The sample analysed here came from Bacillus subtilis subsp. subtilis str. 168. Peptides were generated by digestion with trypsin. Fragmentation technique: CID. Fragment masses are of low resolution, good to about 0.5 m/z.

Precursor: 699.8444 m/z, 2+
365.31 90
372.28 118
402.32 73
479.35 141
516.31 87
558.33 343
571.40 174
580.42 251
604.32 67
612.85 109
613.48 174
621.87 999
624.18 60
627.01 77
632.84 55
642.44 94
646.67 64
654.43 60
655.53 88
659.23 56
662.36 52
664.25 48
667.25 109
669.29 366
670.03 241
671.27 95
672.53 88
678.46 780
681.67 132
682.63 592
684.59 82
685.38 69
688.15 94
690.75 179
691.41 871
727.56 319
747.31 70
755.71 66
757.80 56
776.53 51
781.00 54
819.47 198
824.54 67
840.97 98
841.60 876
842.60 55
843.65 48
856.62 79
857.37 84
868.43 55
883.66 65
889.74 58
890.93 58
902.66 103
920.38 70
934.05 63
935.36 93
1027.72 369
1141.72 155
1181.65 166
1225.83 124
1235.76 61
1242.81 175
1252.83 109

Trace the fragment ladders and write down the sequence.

The precursor is at m/z 699.8444, its charge is 2+, and its neutral mass is 1397.674 Da.

The y series goes from the C-terminus, and its starting value is water plus a proton (19.018):
y 365.31: +346.29 = possibly C(+57.02) + W
y 479.35: +114.04 = N
y 580.42: +101.07 = T
y 727.56: +147.14 = F
y 841.60: +114.04 = N
y 1027.72: +186.12 = W
y 1141.72: +114.00 = N
y 1242.81: +101.09 = T
Mass difference, last y ion to MH+: 155.87 = possibly R, or G + V

The b ladder begins at 1.007 (a proton) and is read from the N-terminus:
b 372.28: +371.27 = an unassigned stretch
b 558.33: +186.05 = W
b 672.53: +114.20 = N
b 819.47: +146.94 = F
b 1181.65: +362.18 = an unassigned stretch
b 1252.83: +71.18 = A
From the last b ion to the whole peptide (MH+, less water): 127.84 = K/Q

Between the cleavages of b 1181.65 and y 365.31, by the precursor mass: 147.27 = F

From these steps alone: <155.87>TNWNFTNFA(K/Q).

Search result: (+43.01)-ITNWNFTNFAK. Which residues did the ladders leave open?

(+43.01)-I weighs 156.090, for the gap of 155.87.
The peptide's calculated mass is 1397.673 Da.

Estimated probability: 0.85
What each peak is:
621.87: y10 2+
841.60: y7
1027.72: y8
558.33: b4
727.56: y6
580.42: y5
819.47: b6
1242.81: y10
571.40: y9 2+
1181.65: b9
1141.72: y9
479.35: y4
372.28: b3
1252.83: b10
365.31: y3
672.53: b5
824.54: y7-NH3
1235.76: b10-NH3
654.43: b5-H2O
842.60: y7 13C